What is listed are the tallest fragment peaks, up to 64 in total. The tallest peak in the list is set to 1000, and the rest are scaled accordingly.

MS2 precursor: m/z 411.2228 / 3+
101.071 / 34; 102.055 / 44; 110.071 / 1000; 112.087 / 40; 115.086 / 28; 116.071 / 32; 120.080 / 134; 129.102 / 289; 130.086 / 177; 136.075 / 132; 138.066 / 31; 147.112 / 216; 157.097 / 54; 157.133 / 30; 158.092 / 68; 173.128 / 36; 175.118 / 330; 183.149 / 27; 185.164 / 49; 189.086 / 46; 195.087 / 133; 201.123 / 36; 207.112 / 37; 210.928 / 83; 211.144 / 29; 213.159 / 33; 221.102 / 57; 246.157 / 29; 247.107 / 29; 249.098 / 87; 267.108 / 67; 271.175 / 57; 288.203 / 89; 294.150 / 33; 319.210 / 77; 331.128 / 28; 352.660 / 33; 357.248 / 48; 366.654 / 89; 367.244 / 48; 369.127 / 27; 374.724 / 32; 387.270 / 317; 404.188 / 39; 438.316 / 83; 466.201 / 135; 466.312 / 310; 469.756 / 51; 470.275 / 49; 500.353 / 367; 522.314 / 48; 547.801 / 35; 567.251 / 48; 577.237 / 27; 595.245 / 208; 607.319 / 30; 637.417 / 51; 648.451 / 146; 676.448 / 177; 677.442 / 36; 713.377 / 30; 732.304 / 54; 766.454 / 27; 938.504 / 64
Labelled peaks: 175.118 y1 +R, 288.203 y2 +L, 387.270 y3 +V, 500.353 y4 +I, 637.417 y5 +H, 319.210 y5^2, 766.454 y6 +E, 938.504 y8 +GD, 469.756 y8^2, 547.801 y10^2 +GV, 195.087 b2 +HG, 466.201 b5 +VGD, 595.245 b6 +E, 732.304 b7 +H, 366.654 b7^2, 158.092 y1-17, 271.175 y2-17, 374.724 y6-18^2, 577.237 b6-18, 567.251 a6, 129.102 GV-28 internal, 157.097 GV internal, 185.164 IV-28 internal, 213.159 IV internal, 249.098 EH-18 internal, 267.108 EH internal, 102.055 imm(E), 110.071 imm(H), 112.087 imm(R-17)
Proposed peptides: {"HGVGDEHIVLR": "99%"}
Modifications: none; Molecular formula: C53H86N18O16; Precursor error: -0.3 ppm; Bond coverage: 9 of 10; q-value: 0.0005; Order not fixed by the main ion series: G4-D5

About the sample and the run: enzyme=trypsin. The measurements were made on Q Exactive HF-X.